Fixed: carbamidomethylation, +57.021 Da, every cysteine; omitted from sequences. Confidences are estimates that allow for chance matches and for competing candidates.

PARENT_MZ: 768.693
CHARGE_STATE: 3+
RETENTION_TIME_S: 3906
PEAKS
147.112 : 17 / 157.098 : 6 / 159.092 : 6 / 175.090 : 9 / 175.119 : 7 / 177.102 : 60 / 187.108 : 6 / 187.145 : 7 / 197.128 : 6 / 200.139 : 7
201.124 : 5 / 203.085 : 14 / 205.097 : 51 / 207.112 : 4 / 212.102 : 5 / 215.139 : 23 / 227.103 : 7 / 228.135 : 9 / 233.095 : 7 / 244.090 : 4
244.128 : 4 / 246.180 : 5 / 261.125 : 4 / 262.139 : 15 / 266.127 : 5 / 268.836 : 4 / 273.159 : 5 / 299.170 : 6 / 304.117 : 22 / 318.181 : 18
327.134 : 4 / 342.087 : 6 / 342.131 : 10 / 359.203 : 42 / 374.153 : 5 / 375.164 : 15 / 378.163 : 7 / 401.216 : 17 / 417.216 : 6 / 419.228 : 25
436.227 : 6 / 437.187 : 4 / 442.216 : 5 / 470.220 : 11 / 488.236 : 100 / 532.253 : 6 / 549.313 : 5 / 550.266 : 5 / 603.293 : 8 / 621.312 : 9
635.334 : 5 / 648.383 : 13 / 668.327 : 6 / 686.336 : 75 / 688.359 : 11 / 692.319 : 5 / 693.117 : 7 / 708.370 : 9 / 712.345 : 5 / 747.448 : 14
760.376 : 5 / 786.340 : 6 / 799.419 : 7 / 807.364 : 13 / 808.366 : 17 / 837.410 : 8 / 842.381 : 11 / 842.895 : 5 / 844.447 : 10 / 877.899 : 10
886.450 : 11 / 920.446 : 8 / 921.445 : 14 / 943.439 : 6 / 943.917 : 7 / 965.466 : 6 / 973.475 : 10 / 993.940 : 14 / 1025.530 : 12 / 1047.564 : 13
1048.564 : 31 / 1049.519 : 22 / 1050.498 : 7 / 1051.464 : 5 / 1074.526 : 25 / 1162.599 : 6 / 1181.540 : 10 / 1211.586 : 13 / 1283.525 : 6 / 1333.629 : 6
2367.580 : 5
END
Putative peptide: GFITMALNS[Dehydrated]CH[Oxidation]TSSLPTPEDK (confidence 0.90)
Mods: dehydration on S9 and oxidation on H11
Theoretical neutral mass: 2303.0562 Da
Residues the ladder does not order: G1-F2, L7-H11, P16-T17, P18-E19
Peak labels:
y1: 147.11
y2: 262.14
y4: 488.24
y6: 686.34
y7: 799.42
y8: 886.45
y9: 973.48
y10: 1074.53
y15++: 842.38
y16++: 877.90
y17++: 943.44
y18++: 993.94
y19++: 1050.50
b2: 205.10
b3: 318.18
b4: 419.23
b5: 550.27
b6: 621.31
y2-H2O: 244.13
y3-NH3: 374.15
y4-H2O: 470.22
y6-H2O: 668.33
b4-H2O: 401.22
b5-H2O: 532.25
b6-H2O: 603.29
a2: 177.10
MA-CO internal: 175.09
IT-CO internal: 187.15
IT-H2O internal: 197.13
LN-CO internal: 200.14
SL internal: 201.12
MA internal: 203.09
IT internal: 215.14
PE internal: 227.10
LN internal: 228.14
TM internal: 233.10
ALN internal: 299.17
PED internal: 342.13
ITMA internal: 417.22

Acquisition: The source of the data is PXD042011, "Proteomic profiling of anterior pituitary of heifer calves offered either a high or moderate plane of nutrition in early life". Organism(s): Bos taurus. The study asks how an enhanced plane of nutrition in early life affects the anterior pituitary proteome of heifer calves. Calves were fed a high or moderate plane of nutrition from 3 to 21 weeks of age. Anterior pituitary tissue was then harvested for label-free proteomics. Proteins were subjected to digestion with trypsin. The fragmentation method was HCD, and the measurements were made on Q Exactive HF.